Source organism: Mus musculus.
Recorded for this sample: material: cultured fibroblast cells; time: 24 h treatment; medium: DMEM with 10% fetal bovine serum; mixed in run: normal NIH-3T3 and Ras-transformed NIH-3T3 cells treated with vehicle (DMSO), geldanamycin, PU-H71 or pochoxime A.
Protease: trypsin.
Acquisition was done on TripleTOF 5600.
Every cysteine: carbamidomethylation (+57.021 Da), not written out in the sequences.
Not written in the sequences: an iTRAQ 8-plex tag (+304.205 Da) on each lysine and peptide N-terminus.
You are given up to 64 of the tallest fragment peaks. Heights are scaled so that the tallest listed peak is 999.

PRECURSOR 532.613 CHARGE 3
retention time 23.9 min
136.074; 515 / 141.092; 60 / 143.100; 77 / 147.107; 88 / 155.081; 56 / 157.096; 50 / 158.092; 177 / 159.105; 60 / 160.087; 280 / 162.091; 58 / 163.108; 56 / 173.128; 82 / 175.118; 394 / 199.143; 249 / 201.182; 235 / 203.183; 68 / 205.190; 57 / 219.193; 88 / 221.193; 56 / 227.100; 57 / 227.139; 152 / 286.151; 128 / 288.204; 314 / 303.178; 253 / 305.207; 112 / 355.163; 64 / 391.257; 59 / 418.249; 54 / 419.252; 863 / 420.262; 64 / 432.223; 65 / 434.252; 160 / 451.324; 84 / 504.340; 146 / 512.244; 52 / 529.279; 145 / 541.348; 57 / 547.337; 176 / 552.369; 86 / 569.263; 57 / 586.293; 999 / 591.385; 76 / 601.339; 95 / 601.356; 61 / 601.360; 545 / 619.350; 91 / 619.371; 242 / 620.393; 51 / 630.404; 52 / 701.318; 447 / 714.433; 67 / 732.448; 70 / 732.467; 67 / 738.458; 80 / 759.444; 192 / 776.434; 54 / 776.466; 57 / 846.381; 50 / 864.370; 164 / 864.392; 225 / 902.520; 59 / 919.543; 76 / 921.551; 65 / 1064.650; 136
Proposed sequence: NLSIYDGPEQR (confidence 0.99)
Formula: C62[13C]7H110N19[15N]O23; Calculated mass: 1594.8258 Da; Explained intensity: 58%; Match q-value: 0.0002; From protein: Electron transfer flavoprotein-ubiquinone oxidoreductase, mitochondrial (Etfdh, Q921G7); Residues: 548-558
Labelled peaks: {"immonium Y": 136.074, "internal GP": 155.081, "y1-NH3": 158.092, "y1": 175.118, "internal PE": 227.100, "y2-NH3": 286.151, "y2": 303.178, "internal PEQ": 355.163, "a1": 391.257, "b1": 419.252, "y3": 432.223, "a2": 504.340, "y4-NH3": 512.244, "y4": 529.279, "y5-NH3": 569.263, "y5": 586.293, "a3": 591.385, "b3-H2O": 601.360, "b3": 619.371, "y6": 701.318, "b4-H2O": 714.433, "b4": 732.448, "y7-H2O": 846.381, "y7": 864.392}